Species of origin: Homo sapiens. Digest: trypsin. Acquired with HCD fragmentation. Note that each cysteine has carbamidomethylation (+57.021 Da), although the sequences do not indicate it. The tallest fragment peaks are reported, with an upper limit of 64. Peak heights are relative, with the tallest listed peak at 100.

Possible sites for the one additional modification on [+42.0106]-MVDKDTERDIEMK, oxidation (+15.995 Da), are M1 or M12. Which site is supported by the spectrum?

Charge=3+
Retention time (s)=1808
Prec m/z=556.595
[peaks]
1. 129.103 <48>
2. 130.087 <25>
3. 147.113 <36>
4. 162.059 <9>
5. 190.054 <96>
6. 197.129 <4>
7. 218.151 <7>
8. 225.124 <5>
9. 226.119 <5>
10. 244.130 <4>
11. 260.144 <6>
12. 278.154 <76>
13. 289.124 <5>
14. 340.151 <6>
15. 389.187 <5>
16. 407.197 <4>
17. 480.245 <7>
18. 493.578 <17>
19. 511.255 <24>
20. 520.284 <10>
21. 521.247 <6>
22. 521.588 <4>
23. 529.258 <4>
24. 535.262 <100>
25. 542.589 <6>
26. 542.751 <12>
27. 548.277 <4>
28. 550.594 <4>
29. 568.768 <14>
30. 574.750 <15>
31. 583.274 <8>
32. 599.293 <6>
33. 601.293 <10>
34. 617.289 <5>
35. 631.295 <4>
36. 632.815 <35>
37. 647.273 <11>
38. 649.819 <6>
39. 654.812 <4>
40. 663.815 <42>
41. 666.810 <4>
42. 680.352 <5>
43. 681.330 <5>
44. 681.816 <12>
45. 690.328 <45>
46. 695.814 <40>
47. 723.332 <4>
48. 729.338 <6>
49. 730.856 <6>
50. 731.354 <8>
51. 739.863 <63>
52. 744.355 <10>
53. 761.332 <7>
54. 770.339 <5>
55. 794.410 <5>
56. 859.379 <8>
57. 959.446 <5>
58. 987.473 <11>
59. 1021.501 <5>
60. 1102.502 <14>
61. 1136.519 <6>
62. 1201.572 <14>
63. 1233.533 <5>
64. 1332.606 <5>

It is on M1, making the peptide [+42.0106]-M[+15.9949]VDKDTERDIEMK. b1 at 190.054, y2 at 278.154 and y12++ at 739.863 can be explained by M1 but not by M12.

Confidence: 99%
Peaks accounted for: 147.113 y1, 278.154 y2, 407.197 y3, 520.284 y4, 1021.501 y8, 511.255 y8++, 1136.519 y9, 568.768 y9++, 632.815 y10++, 690.328 y11++, 739.863 y12++, 493.578 y12+++, 190.054 b1, 289.124 b2, 647.273 b5, 574.750 b9++, 631.295 b10++, 695.814 b11++, 761.332 b12++, 129.103 y1-H2O, 130.087 y1-NH3, 260.144 y2-H2O, 389.187 y3-H2O, 681.330 y11-H2O++, 681.816 y11-NH3++, 730.856 y12-H2O++, 731.354 y12-NH3++, 225.124 b2-CH4SO, 340.151 b3-CH4SO, 583.274 b5-CH4SO, 162.059 a1, 535.262 precursor-CH4SO+++, 550.594 precursor-H2O+++, 244.130 int. DK